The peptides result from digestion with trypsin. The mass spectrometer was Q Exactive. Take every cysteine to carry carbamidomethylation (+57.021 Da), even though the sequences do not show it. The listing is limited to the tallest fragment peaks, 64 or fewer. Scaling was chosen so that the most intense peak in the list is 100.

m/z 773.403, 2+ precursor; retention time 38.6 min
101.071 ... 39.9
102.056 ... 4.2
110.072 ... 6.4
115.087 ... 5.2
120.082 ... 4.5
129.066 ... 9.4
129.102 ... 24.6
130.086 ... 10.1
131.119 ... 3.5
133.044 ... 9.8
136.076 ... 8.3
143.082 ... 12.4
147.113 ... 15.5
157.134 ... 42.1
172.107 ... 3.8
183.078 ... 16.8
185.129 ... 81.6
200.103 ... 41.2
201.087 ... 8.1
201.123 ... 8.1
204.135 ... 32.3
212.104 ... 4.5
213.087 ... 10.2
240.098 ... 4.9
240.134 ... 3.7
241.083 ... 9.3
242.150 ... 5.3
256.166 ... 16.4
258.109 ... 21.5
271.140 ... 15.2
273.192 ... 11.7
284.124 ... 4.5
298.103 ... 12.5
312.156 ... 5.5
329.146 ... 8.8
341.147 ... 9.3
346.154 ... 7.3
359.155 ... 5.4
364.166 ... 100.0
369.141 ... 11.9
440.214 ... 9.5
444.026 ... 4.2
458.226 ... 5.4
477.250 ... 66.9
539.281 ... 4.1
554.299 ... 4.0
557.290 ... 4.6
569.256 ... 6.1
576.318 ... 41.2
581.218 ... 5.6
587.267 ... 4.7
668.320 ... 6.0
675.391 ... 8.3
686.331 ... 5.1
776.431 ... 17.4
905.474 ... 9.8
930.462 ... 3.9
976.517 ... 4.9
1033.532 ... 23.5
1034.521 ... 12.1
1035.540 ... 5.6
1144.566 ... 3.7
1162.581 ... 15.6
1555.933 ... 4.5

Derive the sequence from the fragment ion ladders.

The precursor ion (m/z 773.403, charge 2+) has a neutral mass of 1544.791 Da.

We read the y series from the C-terminus, starting from water plus a proton (19.018):
y1 147.113: +128.095 = K
y2 204.135: +57.022 = G
y3 364.166: +160.031 = C(+57.02)
y4 477.250: +113.084 = L/I
y5 576.318: +99.068 = V
y6 675.391: +99.073 = V
y7 776.431: +101.040 = T
y8 905.474: +129.043 = E
y9 976.517: +71.043 = A
y10 1033.532: +57.015 = G
y11 1162.581: +129.049 = E
MH+ exceeds the last y ion by 383.22, corresponding to a gap of unknown composition

b ladder as read from the N-terminus, with a proton (1.007) as the base:
b2 185.129: +184.122 = tentatively A + L/I, order unknown
b3 256.166: +71.037 = A

Across the two ladders, b 256.166 to the complement of y 1162.581: 128.06 = Q

Together the steps give [gap 184.122]AQEGAETVVLCGK, with each open stretch written as its mass. Leu and Ile weigh the same, so both are written L.

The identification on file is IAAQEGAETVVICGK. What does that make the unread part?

The gap of 184.122 is IA, calculated 184.121.
Peptide mass: 1544.787 Da (calculated).

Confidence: 99%
Identified fragments: immonium Q = 101.071, immonium E = 102.056, int(AA-CO) = 115.087, int(GA) = 129.066, y1-H2O = 129.102, y1-NH3 = 130.086, immonium C(cam) = 133.044, int(AA) = 143.082, y1 = 147.113, a2 = 157.134, int(AQ-CO) = 172.107, int(AE-H2O) = 183.078, b2 = 185.129, int(AQ) = 200.103, int(AE) = 201.087, int(TV) = 201.123, y2 = 204.135, int(QE-H2O) = 240.098, b3 = 256.166, int(QE) = 258.109, int(AAQ) = 271.140, int(AQE) = 329.146, y3-H2O = 346.154, int(GAET) = 359.155, y3 = 364.166, y4 = 477.250, y5 = 576.318, y6 = 675.391, y7 = 776.431, y8 = 905.474, y9 = 976.517, y10 = 1033.532, y11-H2O = 1144.566, y11 = 1162.581